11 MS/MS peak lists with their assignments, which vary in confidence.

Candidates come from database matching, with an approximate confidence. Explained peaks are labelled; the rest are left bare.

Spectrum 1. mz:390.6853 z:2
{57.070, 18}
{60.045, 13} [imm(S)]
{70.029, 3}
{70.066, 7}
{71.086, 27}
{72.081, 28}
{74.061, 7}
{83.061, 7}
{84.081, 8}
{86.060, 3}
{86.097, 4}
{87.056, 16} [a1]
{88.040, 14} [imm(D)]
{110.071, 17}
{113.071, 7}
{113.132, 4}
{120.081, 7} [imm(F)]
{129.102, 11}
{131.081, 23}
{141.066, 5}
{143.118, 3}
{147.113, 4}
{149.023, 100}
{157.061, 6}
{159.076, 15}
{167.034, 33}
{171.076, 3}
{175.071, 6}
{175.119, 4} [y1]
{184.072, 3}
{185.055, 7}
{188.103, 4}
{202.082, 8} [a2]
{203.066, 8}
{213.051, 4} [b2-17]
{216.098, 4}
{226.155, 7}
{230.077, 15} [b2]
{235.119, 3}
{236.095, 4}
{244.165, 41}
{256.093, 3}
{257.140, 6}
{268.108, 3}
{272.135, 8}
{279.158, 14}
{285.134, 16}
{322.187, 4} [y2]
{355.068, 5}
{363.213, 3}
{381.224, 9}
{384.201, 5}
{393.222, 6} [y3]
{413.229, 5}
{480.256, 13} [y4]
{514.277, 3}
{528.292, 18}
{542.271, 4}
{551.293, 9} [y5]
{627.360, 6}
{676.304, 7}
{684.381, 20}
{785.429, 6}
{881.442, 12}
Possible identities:
#1 NDASAFR | good, 90%
Modifications: none
Source protein: Putative Rieske 2Fe-2S domain cytochrome b6-f complex iron-sulfur subunit (petC, A0A060HFV1)

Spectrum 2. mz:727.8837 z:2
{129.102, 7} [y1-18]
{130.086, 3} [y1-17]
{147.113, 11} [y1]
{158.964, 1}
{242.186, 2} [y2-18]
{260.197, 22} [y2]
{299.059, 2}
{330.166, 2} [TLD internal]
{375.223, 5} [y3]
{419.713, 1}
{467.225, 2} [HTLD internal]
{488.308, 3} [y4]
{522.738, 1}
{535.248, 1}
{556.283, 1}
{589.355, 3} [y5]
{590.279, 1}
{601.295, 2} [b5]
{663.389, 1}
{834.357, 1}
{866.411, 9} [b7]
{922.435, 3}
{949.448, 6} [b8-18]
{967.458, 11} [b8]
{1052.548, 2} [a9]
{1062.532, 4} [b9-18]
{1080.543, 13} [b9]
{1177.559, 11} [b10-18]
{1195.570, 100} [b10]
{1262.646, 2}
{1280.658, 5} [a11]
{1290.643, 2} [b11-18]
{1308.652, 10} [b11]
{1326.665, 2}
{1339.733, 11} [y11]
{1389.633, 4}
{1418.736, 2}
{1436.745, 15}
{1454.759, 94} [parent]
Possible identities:
#1 DSLREQHTLDIK | firm, 99%
Modifications: none
Source protein: CARDB domain-containing protein (NVIE_028570, A0A060HUM0)

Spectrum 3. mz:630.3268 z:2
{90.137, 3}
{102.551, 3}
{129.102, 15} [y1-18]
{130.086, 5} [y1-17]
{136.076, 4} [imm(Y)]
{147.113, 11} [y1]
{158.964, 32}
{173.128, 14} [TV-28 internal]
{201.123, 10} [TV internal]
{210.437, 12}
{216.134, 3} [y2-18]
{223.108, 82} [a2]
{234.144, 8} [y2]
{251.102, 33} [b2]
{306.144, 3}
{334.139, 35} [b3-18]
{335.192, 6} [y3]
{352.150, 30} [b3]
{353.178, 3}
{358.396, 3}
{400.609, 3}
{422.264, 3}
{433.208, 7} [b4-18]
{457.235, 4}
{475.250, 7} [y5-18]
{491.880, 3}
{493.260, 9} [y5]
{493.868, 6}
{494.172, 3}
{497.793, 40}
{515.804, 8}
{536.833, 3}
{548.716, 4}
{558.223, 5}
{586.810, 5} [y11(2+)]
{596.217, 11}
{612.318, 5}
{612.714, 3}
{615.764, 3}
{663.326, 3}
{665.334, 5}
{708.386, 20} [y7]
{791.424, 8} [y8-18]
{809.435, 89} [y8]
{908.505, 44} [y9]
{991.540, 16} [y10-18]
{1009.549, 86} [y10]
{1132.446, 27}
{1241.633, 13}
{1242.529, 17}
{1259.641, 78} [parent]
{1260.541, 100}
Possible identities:
#1 SYTVTSKSATSK | firm, 99%
Modifications: none
Source protein: Putative Copper binding protein, plastocyanin/azurin family (NVIE_014370, A0A060HJH3)

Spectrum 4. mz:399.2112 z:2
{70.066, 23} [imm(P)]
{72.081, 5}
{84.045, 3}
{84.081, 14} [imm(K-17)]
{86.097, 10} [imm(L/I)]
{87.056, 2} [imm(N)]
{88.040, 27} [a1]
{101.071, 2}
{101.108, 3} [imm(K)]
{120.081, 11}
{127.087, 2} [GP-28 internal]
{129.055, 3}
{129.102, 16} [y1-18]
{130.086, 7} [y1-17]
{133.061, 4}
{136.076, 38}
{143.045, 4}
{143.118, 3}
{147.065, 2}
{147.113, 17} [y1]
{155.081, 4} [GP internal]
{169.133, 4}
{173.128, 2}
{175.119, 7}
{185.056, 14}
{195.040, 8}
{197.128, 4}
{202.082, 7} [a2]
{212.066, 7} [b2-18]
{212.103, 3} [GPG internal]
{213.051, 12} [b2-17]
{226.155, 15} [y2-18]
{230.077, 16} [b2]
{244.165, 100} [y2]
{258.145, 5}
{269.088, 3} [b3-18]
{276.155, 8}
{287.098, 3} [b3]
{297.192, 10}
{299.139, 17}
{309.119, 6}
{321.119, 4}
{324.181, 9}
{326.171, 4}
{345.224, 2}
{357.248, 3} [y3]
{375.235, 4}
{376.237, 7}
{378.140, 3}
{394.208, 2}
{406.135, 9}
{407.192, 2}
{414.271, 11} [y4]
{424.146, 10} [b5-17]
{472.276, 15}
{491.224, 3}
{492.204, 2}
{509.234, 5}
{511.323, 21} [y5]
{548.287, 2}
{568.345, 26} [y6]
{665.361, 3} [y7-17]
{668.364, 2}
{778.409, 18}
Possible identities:
#1 DNGPGIPK | firm, 99%
Modifications: none
Source protein: histidine kinase (NVIE_026350, A0A060HK76)

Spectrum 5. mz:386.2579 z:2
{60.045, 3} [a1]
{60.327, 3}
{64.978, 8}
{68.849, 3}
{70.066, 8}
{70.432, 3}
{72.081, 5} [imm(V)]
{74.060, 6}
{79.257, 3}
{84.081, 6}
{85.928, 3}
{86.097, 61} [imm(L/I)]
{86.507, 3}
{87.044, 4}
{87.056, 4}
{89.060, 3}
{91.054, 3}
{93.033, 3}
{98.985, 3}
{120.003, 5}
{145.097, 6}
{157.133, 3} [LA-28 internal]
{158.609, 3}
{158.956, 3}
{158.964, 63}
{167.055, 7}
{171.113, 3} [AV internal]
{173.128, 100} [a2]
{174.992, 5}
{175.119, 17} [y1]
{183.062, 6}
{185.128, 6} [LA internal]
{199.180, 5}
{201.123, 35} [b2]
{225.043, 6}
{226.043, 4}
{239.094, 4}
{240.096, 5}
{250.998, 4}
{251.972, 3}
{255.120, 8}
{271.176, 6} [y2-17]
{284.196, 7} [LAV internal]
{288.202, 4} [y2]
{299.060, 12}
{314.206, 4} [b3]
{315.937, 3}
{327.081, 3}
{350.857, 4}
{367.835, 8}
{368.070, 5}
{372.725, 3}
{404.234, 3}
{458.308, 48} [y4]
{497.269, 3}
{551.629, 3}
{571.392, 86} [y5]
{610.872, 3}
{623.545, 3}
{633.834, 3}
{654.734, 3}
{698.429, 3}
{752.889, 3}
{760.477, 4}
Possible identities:
#1 SLLAVLR | fair, 80%

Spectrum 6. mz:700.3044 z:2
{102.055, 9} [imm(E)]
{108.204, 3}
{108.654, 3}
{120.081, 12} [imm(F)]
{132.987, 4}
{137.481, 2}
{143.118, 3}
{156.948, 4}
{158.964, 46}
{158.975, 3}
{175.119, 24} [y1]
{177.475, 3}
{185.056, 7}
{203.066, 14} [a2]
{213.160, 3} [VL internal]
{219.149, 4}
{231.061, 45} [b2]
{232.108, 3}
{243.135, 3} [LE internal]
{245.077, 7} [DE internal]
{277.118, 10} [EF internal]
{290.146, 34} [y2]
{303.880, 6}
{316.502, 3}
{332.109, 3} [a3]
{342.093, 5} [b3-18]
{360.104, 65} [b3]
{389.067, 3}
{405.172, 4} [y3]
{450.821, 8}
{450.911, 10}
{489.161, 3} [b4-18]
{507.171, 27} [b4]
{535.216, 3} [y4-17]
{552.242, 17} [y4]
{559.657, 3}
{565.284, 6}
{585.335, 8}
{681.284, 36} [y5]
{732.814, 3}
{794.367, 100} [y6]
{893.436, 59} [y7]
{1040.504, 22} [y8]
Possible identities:
#1 DDEFVLEFDDR | firm, 99%
Modifications: none
Source protein: Late embryogenesis abundant protein LEA-2 subgroup domain-containing protein (NVIE_013120, A0A060HQV1)

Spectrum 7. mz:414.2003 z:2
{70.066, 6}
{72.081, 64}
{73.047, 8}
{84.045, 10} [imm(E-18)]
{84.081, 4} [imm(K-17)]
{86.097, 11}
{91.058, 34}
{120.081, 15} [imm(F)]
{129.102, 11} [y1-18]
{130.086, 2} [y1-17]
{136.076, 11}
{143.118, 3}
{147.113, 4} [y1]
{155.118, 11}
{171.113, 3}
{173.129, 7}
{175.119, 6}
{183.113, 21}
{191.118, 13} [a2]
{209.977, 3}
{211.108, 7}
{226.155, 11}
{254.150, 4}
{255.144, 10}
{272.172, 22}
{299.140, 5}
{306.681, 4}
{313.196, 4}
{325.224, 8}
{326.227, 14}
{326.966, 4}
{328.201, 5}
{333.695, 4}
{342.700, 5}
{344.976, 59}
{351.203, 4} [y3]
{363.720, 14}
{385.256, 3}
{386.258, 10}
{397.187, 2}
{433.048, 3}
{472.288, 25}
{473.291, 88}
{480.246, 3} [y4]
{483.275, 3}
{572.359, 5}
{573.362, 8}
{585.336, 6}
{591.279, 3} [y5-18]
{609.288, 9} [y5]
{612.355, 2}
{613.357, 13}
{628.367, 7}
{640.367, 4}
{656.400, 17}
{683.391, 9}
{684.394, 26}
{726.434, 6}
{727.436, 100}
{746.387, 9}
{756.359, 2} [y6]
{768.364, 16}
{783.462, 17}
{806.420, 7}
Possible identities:
#1 AFEEGFK | good, 90%
Modifications: none
Source protein: Uncharacterized protein (NVIE_013660, A0A060HJZ5)

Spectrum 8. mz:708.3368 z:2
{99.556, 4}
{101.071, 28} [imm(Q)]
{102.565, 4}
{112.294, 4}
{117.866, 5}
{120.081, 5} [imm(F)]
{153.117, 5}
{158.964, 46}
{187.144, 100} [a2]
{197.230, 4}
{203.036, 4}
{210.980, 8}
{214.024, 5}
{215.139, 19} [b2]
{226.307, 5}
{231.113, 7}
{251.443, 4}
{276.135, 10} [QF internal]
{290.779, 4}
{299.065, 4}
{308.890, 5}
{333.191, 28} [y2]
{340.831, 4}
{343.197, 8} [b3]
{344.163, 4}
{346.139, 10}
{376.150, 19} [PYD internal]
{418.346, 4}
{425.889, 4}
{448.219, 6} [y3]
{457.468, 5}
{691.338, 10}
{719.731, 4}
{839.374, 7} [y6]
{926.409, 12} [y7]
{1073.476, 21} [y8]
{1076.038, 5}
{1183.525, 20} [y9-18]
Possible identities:
#1 TIQFSMPYDWK | firm, 99%
Modifications: none
Source protein: Uncharacterized protein (NVIE_028080, A0A060HKP0)

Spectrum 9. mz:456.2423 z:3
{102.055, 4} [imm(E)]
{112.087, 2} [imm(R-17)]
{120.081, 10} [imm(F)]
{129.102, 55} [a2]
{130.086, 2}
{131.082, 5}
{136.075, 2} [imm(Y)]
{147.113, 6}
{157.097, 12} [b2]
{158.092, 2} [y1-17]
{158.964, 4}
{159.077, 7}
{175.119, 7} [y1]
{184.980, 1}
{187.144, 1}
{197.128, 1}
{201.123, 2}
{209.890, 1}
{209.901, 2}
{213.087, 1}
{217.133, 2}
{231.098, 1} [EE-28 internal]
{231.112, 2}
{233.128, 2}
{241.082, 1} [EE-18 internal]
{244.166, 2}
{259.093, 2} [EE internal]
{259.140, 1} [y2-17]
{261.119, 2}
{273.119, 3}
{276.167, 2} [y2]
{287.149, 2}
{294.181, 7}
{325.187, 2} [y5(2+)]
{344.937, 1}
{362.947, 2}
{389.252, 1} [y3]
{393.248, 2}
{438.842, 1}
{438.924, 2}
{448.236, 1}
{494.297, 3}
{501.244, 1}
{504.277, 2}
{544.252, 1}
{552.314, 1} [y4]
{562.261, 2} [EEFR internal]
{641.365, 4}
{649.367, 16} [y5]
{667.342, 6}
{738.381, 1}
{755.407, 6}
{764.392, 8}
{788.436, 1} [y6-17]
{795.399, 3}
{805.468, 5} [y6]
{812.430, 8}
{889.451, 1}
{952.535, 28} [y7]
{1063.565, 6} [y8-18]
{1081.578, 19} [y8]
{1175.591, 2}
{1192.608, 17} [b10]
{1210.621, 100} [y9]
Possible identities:
#1 GVEEFRPYITR | firm, 99%
Modifications: none
Source protein: Large ribosomal subunit protein uL14 (rpl14p, A0A060HD91)

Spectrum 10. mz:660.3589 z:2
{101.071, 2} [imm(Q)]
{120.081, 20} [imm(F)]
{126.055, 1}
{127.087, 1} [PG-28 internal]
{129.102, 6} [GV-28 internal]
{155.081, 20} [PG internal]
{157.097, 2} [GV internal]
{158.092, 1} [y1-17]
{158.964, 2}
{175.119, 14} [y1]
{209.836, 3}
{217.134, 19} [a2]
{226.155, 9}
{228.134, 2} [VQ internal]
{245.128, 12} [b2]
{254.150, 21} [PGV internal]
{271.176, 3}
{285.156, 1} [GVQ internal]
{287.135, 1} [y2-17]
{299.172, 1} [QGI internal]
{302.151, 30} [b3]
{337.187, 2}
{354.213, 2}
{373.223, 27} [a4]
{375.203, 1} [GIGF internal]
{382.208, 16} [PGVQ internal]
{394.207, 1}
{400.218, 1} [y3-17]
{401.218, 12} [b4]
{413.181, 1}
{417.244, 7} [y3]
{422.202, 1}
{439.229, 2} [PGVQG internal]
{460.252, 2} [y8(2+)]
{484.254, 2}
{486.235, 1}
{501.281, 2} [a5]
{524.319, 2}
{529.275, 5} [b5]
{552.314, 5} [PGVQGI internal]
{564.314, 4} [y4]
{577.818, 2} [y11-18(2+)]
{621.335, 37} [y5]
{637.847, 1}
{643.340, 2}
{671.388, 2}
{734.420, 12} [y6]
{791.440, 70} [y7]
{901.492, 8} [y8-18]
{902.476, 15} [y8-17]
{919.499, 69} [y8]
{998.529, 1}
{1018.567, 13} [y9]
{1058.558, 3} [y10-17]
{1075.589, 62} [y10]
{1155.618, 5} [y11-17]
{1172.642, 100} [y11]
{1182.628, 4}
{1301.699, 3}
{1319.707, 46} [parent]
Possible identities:
#1 FPGVQGIGFIER | firm, 99%
Modifications: none
Source protein: histidine kinase (NVIE_001570, A0A060HME2)

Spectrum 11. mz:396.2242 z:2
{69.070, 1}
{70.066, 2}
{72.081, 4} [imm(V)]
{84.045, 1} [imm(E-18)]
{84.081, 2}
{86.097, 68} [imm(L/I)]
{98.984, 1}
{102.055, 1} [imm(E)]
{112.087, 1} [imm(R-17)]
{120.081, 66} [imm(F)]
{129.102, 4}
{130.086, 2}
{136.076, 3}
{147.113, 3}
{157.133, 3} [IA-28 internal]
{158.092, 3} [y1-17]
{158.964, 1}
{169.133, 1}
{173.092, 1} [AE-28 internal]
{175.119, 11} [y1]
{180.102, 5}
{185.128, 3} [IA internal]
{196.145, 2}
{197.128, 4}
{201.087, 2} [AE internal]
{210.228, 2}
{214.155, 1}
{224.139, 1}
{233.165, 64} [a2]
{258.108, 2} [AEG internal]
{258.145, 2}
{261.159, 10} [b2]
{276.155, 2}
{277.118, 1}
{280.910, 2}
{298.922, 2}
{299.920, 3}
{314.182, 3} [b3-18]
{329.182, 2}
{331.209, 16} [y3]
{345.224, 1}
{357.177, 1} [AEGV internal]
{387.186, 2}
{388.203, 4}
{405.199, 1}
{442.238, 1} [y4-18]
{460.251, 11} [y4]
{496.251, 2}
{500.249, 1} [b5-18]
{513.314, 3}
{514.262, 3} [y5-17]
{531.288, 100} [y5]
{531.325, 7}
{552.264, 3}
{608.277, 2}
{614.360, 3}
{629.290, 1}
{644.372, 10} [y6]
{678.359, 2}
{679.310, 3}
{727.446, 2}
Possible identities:
#1 FIAEGVR | firm, 99%
Modifications: none
Source protein: Small ribosomal subunit protein uS7 (rps7, A0A060HG35)

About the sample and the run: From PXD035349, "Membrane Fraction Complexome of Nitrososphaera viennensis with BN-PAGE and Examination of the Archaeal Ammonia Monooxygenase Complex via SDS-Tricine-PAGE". The origin of the sample is Nitrososphaera viennensis EN76. Peptides were generated by digestion with trypsin. MS used: Q Exactive HF. Note that fragments of known charge are reported as if singly charged.